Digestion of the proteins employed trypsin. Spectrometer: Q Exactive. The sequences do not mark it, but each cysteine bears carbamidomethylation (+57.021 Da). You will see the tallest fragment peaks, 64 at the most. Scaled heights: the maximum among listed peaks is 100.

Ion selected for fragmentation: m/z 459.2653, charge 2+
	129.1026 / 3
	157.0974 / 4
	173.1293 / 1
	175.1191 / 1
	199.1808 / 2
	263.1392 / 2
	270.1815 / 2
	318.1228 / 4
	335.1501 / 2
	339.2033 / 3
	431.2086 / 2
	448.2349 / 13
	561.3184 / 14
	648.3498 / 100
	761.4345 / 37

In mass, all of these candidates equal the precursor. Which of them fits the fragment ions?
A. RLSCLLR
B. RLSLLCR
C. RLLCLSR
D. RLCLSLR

Answer B: RLSLLCR.

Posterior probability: 90%
Fragment ions:
648.3498  y(5)
761.4345  y(6)
561.3184  y(4)
448.2349  y(3)
318.1228  y(2)-NH3
335.1501  y(2)
431.2086  y(3)-NH3
175.1191  y(1)